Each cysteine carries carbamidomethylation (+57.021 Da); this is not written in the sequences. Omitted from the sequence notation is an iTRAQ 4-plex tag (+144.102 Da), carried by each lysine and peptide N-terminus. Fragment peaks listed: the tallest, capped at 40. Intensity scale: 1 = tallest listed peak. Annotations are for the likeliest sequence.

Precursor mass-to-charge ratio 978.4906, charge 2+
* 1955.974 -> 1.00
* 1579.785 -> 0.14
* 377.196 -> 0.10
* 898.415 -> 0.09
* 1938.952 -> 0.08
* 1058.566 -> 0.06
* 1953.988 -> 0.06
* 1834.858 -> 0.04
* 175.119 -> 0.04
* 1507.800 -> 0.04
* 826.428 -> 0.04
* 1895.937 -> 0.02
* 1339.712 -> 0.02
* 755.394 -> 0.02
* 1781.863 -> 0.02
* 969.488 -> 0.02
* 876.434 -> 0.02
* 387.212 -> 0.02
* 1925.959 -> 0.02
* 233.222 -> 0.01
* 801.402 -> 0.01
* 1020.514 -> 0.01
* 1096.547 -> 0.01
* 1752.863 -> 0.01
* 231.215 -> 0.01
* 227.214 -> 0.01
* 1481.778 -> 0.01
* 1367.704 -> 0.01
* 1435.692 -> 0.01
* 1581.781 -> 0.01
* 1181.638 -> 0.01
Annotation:
y1 175.12
y3 377.20
b3 387.21
b7 898.42
precursor-H2O++ 969.49
y10 1058.57
b9 1096.55
a12 1339.71
b12 1367.70
b14 1579.79
b16 1781.86
precursor 1955.97
Best candidate: AGNLNFDVVIASPDAMR and a sodium ion in place of a proton (+21.982 Da), position not fixed by the fragments (prob. 0.40) or another sequence or form (prob. 0.60)
Observed mass: 1954.967 Da

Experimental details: The sample was obtained from Neisseria gonorrhoeae. For digestion, trypsin was used. Measurements were performed with Q Exactive as the instrument.